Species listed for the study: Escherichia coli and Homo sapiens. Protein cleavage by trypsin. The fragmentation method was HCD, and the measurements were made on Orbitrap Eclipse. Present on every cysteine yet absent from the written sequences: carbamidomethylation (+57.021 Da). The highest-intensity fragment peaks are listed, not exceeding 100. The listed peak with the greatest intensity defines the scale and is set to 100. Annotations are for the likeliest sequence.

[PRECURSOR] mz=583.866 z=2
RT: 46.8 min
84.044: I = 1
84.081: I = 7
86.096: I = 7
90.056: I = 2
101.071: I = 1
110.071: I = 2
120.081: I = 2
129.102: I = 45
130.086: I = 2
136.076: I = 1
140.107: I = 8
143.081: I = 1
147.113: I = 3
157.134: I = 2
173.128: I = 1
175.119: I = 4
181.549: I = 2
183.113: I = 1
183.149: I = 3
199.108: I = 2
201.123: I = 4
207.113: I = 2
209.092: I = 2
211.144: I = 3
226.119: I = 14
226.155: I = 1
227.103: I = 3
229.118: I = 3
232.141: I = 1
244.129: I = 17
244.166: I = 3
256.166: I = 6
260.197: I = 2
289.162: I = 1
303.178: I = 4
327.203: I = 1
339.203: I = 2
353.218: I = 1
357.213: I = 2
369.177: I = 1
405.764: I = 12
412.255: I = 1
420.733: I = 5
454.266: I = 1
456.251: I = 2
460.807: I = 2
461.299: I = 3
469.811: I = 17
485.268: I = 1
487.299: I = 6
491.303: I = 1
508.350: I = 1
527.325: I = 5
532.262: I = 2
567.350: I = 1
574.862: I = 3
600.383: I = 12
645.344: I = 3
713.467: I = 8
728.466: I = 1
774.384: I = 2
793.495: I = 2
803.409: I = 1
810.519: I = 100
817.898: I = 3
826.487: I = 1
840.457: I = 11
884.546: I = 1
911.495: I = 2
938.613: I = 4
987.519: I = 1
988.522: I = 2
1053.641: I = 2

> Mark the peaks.
ion	m/z
y1	175.12
y2	232.14
y3	303.18
y4	487.30
y5	600.38
y6	713.47
y7	810.52
y7++	405.76
y8	938.61
y8++	469.81
y9	1053.64
y9++	527.33
b2	229.12
b3	357.21
b4	454.27
b5	567.35
y7-NH3	793.50
y8-NH3++	461.30
b3-H2O	339.20
a2	201.12
precursor-H2O++	574.86
internal PI-CO	183.15
internal PI	211.14
internal KP	226.16
internal DK	244.13
internal K[Propionyl]A	256.17
internal PILK[Propionyl]	508.35
K-NH3 immonium	84.08
L/I immonium	86.10

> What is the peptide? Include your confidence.
#1 IDKPILK[Propionyl]AGR - probable

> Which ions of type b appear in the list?
b2, b3, b4 and b5.

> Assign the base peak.
It is y7 at m/z 810.519: the last 7 residues (PILKAGR), charge 1+.

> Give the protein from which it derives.
Large ribosomal subunit protein uL2 (RPL8, P62917, Homo sapiens), residues 175 to 184.

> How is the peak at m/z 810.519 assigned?
m/z: 810.519 | Ion: y7 | Description: the last 7 residues (PILKAGR), charge 1+